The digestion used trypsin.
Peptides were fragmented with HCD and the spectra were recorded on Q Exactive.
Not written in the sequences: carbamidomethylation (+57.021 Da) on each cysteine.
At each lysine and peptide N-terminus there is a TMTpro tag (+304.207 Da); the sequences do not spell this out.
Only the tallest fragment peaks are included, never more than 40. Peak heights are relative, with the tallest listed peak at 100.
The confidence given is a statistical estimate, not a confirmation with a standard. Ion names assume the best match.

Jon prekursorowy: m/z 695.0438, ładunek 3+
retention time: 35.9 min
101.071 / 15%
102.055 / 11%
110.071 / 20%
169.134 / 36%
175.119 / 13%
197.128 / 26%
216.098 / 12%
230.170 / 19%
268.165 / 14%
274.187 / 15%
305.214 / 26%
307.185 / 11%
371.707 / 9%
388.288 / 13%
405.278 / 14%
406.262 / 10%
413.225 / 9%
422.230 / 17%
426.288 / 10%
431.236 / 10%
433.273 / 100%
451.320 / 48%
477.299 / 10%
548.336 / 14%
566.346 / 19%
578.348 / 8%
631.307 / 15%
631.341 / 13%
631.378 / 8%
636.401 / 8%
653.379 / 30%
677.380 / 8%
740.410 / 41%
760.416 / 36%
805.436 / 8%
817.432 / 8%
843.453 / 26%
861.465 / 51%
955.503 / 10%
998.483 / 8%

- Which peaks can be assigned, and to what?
  y1 +K	451.320
y2 +D	566.346
y3 +S	653.379
y4 +S	740.410
y6 +SQ	955.503
b1 +Q	433.273
b3 +PT	631.378
b4 +E	760.416
b5 +T	861.465
y2-H2O	548.336
b5-H2O	843.453
a1	405.278
internal PV-CO	169.134
internal PV	197.128
internal SQ	216.098
internal PVA	268.165
immonium Q	101.071
immonium E	102.055
cleaved tag	305.214

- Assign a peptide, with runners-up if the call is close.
  QPTETPVASQSSDK, probability 0.99

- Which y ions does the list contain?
  y1, y2, y3, y4 and y6.